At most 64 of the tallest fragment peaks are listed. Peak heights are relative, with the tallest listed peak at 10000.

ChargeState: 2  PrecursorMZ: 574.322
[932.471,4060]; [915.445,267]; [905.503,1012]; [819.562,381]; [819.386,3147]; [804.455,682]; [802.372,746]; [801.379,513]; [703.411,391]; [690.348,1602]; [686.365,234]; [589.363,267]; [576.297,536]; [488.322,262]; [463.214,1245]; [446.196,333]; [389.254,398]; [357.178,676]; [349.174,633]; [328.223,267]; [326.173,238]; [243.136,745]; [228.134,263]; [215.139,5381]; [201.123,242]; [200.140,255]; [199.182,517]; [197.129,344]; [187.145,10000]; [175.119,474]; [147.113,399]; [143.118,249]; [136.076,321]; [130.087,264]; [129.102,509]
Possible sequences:
  ELTTNTVTLR | almost certain, 99%
Modified residues: none; Elemental formula: C48H86N14O18; Share of listed intensity explained: 26%; Cleavages seen: 7 of 9; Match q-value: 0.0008; Measured neutral mass: 1146.629 Da; Stretches of unproven order: E1-L2, T8-L9
Labelled peaks: {"y1+": 175.119, "y3+": 389.254, "y4+": 488.322, "y5+": 589.363, "y6+": 703.411, "y7+": 804.455, "y8+": 905.503, "b2+": 243.136, "b3-H2O+": 326.173, "a2+": 215.139}
Looks chimeric with: TLIENLNSDK, charge 2, m/z 573.81; its peaks: y1+ 147.113, b3+ 328.223, y3+ 349.174, y4+ 463.214, y5+ 576.297, y6+ 690.348, y7+ 819.386, y8+ 932.471

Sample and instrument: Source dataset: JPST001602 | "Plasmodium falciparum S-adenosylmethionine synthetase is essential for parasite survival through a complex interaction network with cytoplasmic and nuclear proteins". Protein digestion was performed with trypsin. Frag. method: HCD.